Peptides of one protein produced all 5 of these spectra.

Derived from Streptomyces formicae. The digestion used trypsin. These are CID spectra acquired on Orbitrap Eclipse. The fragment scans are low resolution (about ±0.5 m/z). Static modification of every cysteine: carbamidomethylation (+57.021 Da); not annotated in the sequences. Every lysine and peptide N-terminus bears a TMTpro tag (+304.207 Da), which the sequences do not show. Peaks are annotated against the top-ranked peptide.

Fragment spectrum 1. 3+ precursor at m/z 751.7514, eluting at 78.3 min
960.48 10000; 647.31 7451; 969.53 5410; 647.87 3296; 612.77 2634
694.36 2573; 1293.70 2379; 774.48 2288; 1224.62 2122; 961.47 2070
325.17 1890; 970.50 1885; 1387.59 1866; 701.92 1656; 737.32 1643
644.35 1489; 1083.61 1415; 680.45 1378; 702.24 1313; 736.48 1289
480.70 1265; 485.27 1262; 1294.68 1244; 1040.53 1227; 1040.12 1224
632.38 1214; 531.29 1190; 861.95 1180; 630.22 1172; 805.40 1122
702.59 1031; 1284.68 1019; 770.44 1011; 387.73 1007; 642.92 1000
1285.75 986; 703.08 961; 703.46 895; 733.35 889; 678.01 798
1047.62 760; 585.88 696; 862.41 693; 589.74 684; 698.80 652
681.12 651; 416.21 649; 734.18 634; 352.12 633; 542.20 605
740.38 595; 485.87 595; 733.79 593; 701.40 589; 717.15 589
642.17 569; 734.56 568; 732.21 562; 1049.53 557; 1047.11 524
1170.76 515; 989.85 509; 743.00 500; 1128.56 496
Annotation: 531.29 -> y4 | 644.35 -> y5 +I | 969.53 -> y8 +PEV | 485.27 -> y8^2+ | 1083.61 -> y9 +N | 542.20 -> y9^2+ | 1293.70 -> y11 +PL | 647.31 -> y11^2+ | 740.38 -> y13^2+ +GE | 632.38 -> b3 +EVV | 774.48 -> b5 +AA | 387.73 -> b5^2+ | 416.21 -> b6^2+ +G | 960.48 -> b7 +E | 1170.76 -> b9 +PL | 585.88 -> b9^2+ | 1284.68 -> b10 +N | 642.92 -> b10^2+ | 805.40 -> b13^2+ +PEV | 861.95 -> b14^2+ +I | 1040.12 -> b17^2+ +EQV | 961.47 -> b7 M+1 | 970.50 -> y8 M+1 | 1285.75 -> b10 M+1 | 1294.68 -> y11 M+1
Rank 1: EVVAAGEPLNPEVIEQVR
Posterior probability: 99%

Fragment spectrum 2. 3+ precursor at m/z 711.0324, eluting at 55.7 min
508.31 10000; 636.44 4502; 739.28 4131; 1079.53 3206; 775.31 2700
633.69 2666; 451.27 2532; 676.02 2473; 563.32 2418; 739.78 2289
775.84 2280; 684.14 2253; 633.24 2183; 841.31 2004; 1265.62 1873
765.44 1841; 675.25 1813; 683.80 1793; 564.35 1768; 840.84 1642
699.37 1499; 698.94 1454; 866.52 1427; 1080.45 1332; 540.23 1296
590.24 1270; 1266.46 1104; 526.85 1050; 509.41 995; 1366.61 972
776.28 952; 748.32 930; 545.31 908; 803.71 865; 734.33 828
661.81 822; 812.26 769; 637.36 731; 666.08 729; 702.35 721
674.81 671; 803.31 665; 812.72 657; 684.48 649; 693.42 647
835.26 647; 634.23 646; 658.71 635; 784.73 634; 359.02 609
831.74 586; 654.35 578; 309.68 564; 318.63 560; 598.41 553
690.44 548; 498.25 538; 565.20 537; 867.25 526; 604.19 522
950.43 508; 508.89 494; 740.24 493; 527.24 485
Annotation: 451.27 -> y1 +K | 508.31 -> y2 +G | 636.44 -> y3 +Q | 318.63 -> y3^2+ | 765.44 -> y4 +E | 866.52 -> y5 +T | 526.85 -> y6^2+ +W | 699.37 -> y9^2+ +TDE | 734.33 -> b5 | 950.43 -> b7 +TD | 1079.53 -> b8 +E | 540.23 -> b8^2+ | 1265.62 -> b9 +W | 633.69 -> b9^2+ | 1366.61 -> b10 +T | 684.14 -> b10^2+ | 748.32 -> b11^2+ +E | 841.31 -> b13^2+ +QG | 690.44 -> y9-18^2+ | 674.81 -> b10-18^2+ | 739.28 -> b11-18^2+ | 637.36 -> y3 M+1 | 1080.45 -> b8 M+1 | 1266.46 -> b9 M+1
Rank 1: TAEGATDEWTEQGK
Posterior probability: 99%

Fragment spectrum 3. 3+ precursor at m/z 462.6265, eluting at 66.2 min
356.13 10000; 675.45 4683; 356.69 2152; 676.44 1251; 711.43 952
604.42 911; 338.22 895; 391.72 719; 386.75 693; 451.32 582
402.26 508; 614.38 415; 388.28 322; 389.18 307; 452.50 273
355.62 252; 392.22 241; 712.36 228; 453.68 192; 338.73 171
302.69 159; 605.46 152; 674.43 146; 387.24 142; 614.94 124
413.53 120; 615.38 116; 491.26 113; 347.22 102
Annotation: 451.32 -> y1 +K | 614.38 -> y2 +Y | 711.43 -> y3 +P | 356.13 -> y3^2+ | 391.72 -> y4^2+ +A | 392.22 -> b1 +S | 604.42 -> b3 +VL | 675.45 -> b4 +A | 338.22 -> b4^2+ | 386.75 -> b5^2+ +P | 605.46 -> b3 M+1 | 676.44 -> b4 M+1 | 712.36 -> y3 M+1
Rank 1: SVLAPYK
Posterior probability: 99%

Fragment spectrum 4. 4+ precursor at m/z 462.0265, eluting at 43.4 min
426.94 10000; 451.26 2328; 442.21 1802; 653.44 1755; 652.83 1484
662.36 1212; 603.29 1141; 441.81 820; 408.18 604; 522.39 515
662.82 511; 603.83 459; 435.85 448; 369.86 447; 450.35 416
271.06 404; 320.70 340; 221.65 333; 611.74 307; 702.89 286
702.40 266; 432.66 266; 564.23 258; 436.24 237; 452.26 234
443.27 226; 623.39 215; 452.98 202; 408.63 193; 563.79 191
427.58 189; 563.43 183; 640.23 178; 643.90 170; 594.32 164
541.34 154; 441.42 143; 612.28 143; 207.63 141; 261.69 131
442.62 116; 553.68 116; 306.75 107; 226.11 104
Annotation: 451.26 -> y1 +K | 522.39 -> y2 +A | 623.39 -> y3 +T | 426.94 -> y5^2+ +DD | 652.83 -> y9^2+ | 702.40 -> y10^2+ +V | 442.21 -> b1 +H | 221.65 -> b1^2+ | 320.70 -> b3^2+ +VV | 611.74 -> b8^2+ | 662.36 -> b9^2+ +T | 452.26 -> y1 M+1
Rank 1: HVVVRPDDTAK
Posterior probability: 99%

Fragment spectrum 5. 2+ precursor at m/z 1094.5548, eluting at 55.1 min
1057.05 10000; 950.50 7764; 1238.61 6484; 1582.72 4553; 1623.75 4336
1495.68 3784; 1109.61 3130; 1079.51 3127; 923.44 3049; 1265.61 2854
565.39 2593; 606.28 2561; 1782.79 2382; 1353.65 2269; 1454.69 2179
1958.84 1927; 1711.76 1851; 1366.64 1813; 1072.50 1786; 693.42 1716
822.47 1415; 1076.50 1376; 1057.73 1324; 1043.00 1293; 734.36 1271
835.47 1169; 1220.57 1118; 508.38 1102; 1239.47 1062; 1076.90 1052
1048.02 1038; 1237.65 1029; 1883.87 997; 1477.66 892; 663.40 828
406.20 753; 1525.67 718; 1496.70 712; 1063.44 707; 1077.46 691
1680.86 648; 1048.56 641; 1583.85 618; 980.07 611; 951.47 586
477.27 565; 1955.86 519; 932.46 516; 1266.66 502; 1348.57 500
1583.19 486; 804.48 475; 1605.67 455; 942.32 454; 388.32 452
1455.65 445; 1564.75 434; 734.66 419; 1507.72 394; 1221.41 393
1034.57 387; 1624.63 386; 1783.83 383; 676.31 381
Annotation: 508.38 -> y2 +KG | 565.39 -> y3 +G | 693.42 -> y4 +Q | 822.47 -> y5 +E | 923.44 -> y6 +T | 1109.61 -> y7 +W | 1238.61 -> y8 +E | 1353.65 -> y9 +D | 1454.69 -> y10 +T | 1525.67 -> y11 +A | 1582.72 -> y12 +G | 1711.76 -> y13 +E | 1782.79 -> y14 +A | 406.20 -> b1 +T | 477.27 -> b2 +A | 606.28 -> b3 +E | 663.40 -> b4 +G | 734.36 -> b5 +A | 835.47 -> b6 +T | 950.50 -> b7 +D | 1079.51 -> b8 +E | 1265.61 -> b9 +W | 1366.64 -> b10 +T | 1495.68 -> b11 +E | 1623.75 -> b12 +Q | 1680.86 -> b13 +G | 1057.05 -> b14^2+ +K | 676.31 -> y4-17 | 804.48 -> y5-18 | 1220.57 -> y8-18 | 1507.72 -> y11-18 | 1564.75 -> y12-18 | 932.46 -> b7-18 | 1348.57 -> b10-18 | 1477.66 -> b11-18 | 1605.67 -> b12-18 | 1048.02 -> b14-18^2+ | 1237.65 -> a9 | 951.47 -> b7 M+1 | 1221.41 -> y8-18 M+1 | 1239.47 -> y8 M+1 | 1266.66 -> b9 M+1 | 1455.65 -> y10 M+1 | 1496.70 -> b11 M+1 | 1624.63 -> b12 M+1 | 1783.83 -> y14 M+1
Rank 1: TAEGATDEWTEQGKG
Posterior probability: 99%

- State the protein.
  Acetyl-coenzyme A synthetase (KY5_6513, A0A291QII7).

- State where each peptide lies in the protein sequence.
  HVVVRPDDTAK (146-156), EVVAAGEPLNPEVIEQVR (328-345), SVLAPYK (524-530), TAEGATDEWTEQGK (558-571), TAEGATDEWTEQGKG (558-572).

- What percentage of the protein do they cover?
  Covered residues: 51/572 (9%).